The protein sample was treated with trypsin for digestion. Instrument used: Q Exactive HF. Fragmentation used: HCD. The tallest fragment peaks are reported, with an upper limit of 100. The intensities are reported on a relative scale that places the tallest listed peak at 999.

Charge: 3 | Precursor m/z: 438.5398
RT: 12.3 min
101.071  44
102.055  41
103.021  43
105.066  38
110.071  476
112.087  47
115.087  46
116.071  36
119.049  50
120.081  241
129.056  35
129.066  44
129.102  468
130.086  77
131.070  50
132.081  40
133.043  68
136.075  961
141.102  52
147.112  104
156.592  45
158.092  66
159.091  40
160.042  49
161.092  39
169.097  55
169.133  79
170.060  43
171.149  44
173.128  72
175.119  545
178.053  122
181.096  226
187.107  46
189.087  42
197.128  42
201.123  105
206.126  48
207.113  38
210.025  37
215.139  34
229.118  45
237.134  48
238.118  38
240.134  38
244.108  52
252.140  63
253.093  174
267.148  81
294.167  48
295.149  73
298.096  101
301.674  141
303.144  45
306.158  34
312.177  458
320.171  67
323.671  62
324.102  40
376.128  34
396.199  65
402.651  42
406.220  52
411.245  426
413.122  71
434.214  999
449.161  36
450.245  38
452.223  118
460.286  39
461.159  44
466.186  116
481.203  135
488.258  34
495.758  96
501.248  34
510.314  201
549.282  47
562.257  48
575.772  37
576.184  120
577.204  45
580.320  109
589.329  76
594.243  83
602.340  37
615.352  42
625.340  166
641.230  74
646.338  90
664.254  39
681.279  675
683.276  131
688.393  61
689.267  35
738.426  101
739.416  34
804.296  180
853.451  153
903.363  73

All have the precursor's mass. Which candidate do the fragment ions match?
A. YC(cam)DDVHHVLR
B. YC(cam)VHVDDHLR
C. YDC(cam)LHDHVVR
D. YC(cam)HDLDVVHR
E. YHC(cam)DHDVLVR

Answer: D

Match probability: 99%
Explained peaks: immonium H 110.071, immonium R-NH3 112.087, immonium C(cam) 133.043, immonium Y 136.075, y2 2+ 156.592, y1-NH3 158.092, y1 175.119, y3 2+ 206.126, y2-H2O 294.167, y2-NH3 295.149, y2 312.177, b2 324.102, b6 2+ 402.651, y3 411.245, internal C(cam)HD 413.122, b3 461.159, internal HDLD 481.203, y8 2+ 495.758, y4 510.314, y9 2+ 575.772, b4 576.184, y5 625.340, b5 689.267, y6 738.426, b6 804.296, y7 853.451, b7 903.363